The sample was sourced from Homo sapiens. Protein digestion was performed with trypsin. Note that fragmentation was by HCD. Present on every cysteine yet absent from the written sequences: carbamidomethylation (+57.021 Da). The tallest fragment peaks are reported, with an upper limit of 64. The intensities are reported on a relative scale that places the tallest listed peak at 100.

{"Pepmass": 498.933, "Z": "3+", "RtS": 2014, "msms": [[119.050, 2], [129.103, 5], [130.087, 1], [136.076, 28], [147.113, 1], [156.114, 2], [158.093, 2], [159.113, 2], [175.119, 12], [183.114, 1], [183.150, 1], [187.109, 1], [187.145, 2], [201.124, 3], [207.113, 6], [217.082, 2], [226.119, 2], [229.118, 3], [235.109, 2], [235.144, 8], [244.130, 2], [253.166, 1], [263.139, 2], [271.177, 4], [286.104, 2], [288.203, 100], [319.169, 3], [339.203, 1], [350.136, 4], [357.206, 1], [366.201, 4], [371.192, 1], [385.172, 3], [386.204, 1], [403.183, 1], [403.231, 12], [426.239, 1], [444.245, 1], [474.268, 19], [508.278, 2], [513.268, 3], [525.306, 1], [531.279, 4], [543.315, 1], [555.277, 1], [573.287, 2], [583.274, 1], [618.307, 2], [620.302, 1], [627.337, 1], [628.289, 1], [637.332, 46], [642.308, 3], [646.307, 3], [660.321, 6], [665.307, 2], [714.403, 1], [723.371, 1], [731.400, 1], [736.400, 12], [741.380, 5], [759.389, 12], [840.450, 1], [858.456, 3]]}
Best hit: IN[Deamidated]KSESVVYADIR (confidence 0.99)
PTMs: deamidation on N2
Explained intensity: 85%
Backbone bonds with an ion: 10 of 12
Protein's organism: Homo sapiens
Precursor neutral mass: 1493.777 Da
Interpreted peaks:
288.203 → y_2
637.332 → y_5
136.076 → imm. Y
474.268 → y_4
175.119 → y_1
403.231 → y_3
736.400 → y_6
759.389 → b_7
235.144 → internal VY-CO
207.113 → internal YA-CO
660.321 → b_6
741.380 → b_7-H2O
271.177 → y_2-NH3
350.136 → internal YAD
201.124 → a_2
642.308 → b_6-H2O
319.169 → y_5 2+
229.118 → b_2
858.456 → b_8
235.109 → internal YA
244.130 → internal N[Deamidated]K
573.287 → b_5
158.093 → y_1-NH3
217.082 → internal SE
263.139 → internal VY
159.113 → internal SV-CO
444.245 → b_4
426.239 → b_4-H2O
555.277 → b_5-H2O
386.204 → y_3-NH3
403.183 → internal SESV
731.400 → a_7
371.192 → b_7-H2O 2+
187.109 → internal SV
620.302 → y_5-NH3
339.203 → b_3-H2O
840.450 → b_8-H2O